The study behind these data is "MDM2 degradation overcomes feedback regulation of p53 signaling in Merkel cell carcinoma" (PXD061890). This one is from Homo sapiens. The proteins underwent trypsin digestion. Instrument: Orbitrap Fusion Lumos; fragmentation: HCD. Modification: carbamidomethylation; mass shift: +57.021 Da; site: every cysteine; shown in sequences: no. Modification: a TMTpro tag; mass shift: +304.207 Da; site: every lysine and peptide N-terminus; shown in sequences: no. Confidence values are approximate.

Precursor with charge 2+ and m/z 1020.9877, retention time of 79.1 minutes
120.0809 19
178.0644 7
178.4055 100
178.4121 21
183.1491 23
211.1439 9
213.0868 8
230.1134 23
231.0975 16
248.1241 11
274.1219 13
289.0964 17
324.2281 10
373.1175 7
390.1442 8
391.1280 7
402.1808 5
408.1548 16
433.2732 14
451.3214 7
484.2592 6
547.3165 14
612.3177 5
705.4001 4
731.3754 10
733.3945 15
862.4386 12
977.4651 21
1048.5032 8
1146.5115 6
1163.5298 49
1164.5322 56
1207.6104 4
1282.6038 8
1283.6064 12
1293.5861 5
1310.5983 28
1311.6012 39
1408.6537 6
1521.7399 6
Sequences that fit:
* QNWEDADFPILCQT, probability 0.99
PTMs: only the fixed ones | Molecular formula: C84[13C]7H134N20[15N]2O29S | Precursor error: +1.2 ppm | Explained intensity: 74% | Bonds covered: 10 of 13 | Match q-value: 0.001 | Protein's organism: Homo sapiens | Order not fixed by the main ion series: P9-L11, Q13-T14
Explained peaks: imm(F) (120.08), internal PI-CO (183.15), internal PI (211.14), y2-H2O (230.11), y2-NH3 (231.10), y2 (248.12), internal LC (274.12), internal CQ (289.10), internal PIL (324.23), y3-H2O (390.14), y3-NH3 (391.13), internal LCQ (402.18), y3 (408.15), b1 (433.27), internal PILC (484.26), b2 (547.32), internal PILCQ (612.32), a3 (705.40), y6 (731.38), b3 (733.39), b4 (862.44), b5 (977.47), b6 (1048.50), b7-NH3 (1146.51), b7 (1163.53), b7 M+1 (1164.53), a8 (1282.60), a8 M+1 (1283.61), b8 (1310.60), b8 M+1 (1311.60)